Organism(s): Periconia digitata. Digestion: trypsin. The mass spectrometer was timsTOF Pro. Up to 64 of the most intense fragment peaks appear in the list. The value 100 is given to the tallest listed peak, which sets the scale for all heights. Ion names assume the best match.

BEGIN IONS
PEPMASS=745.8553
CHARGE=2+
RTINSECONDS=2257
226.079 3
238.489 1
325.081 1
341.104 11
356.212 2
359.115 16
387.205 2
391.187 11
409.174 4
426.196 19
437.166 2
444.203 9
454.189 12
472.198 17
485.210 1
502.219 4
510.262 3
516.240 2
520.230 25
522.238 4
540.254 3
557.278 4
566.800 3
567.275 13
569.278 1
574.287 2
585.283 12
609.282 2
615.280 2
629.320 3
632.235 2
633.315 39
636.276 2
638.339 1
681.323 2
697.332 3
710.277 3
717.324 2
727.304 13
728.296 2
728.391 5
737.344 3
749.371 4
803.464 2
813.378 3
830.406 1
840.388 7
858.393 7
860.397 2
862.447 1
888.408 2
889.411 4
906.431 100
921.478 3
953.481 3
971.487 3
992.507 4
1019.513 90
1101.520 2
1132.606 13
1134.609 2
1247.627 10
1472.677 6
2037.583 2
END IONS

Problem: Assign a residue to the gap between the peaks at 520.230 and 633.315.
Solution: The spacing comes out at 113.085. That corresponds to leucine or isoleucine (L/I), residue mass 113.084.

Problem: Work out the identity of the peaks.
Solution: [(391.19, "y(3)"), (520.23, "y(4)"), (633.32, "y(5)"), (906.43, "y(7)"), (1019.51, "y(8)"), (510.26, "y(8)^2+"), (1132.61, "y(9)"), (566.80, "y(9)^2+"), (1247.63, "y(10)"), (681.32, "y(11)^2+"), (359.12, "b(3)"), (472.20, "b(4)"), (585.28, "b(5)"), (858.39, "b(7)"), (971.49, "b(8)"), (502.22, "y(4)-H2O"), (728.39, "y(6)-H2O"), (888.41, "y(7)-H2O"), (889.41, "y(7)-NH3"), (226.08, "b(2)-H2O"), (341.10, "b(3)-H2O"), (454.19, "b(4)-H2O"), (567.28, "b(5)-H2O"), (727.30, "b(6)-H2O"), (728.30, "b(6)-NH3"), (840.39, "b(7)-H2O"), (953.48, "b(8)-H2O"), (444.20, "a(4)"), (830.41, "a(7)"), (737.34, "parent-NH3^2+"), (356.21, "internal LLE"), (387.21, "internal ILC(+57.02)")]

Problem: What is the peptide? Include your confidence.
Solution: ENDILC(+57.02)LLESER
Certainty: 99%

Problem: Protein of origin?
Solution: 40S ribosomal protein S28 (PDIGIT_LOCUS14919, A0A9W4XRM7), residues 51 to 62.

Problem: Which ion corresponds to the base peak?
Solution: The signal at m/z 906.431 corresponds to y(7), namely the last 7 residues (CLLESER), charge 1+.